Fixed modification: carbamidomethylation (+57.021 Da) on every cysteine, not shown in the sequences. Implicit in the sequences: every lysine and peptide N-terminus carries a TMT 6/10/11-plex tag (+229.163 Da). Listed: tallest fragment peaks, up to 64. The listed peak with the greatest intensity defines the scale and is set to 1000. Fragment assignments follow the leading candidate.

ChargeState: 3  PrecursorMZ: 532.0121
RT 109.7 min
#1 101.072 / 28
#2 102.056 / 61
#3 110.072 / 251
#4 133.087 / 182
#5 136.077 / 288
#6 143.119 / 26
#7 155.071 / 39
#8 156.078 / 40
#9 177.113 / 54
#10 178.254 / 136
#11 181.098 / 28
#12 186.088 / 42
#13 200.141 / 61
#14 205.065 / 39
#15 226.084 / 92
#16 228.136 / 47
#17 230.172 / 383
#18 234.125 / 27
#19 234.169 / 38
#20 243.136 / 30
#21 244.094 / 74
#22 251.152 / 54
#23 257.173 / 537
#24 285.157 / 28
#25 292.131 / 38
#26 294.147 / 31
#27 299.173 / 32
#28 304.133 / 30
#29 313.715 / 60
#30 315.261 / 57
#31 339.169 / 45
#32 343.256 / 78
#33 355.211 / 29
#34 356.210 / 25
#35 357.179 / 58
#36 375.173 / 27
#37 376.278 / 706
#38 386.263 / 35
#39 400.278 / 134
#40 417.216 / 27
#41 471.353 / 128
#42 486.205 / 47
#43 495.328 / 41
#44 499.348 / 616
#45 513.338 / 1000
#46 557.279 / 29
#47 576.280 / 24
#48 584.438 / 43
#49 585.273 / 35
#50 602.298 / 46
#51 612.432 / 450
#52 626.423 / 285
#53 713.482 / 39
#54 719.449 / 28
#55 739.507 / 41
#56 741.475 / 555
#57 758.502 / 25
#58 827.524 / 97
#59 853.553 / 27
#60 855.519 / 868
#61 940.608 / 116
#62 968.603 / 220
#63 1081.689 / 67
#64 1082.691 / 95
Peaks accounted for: 102.056 = E immonium; 110.072 = H immonium; 200.141 = int. NL-CO; 226.084 = int. EN-H2O; 228.136 = int. NL; 230.172 = intact tag; 243.136 = int. IE; 244.094 = int. EN; 251.152 = int. LH; 257.173 = y(2)++; 313.715 = y(3)++; 315.261 = a(1)+; 339.169 = int. IEN-H2O; 343.256 = b(1)+; 357.179 = int. IEN; 376.278 = y(1)+; 400.278 = b(2)+; 471.353 = a(3)+; 495.328 = y(2)-H2O+; 499.348 = b(3)+; 513.338 = y(2)+; 584.438 = a(4)+; 612.432 = b(4)+; 626.423 = y(3)+; 713.482 = a(5)+; 739.507 = y(4)+; 741.475 = b(5)+; 827.524 = a(6)+; 853.553 = y(5)+; 855.519 = b(6)+; 940.608 = a(7)+; 968.603 = b(7)+; 1081.689 = b(8)+
Proposed peptide: IGVIENLLHK
Assignment confidence: 0.99
PTMs: only the fixed ones
Formula: C68[13C]8H130N16[15N]2O18
Monoisotopic mass: 1593.0020 Da
Explained intensity: 82%
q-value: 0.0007
Organism: Desulfitobacterium hafniense
Observed mass: 1593.014 Da
Order not fixed by the main ion series: none

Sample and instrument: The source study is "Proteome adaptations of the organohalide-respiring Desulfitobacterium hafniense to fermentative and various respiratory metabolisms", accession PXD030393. The biological material was derived from Desulfitobacterium hafniense DCB-2. Conditions of this sample: strain: DCB-2; material: cells; extract: OFF-Gel peptide fraction; fraction: 10. Digestion enzyme: trypsin. Acquisition details: instrument Orbitrap Fusion Lumos, fragmentation HCD.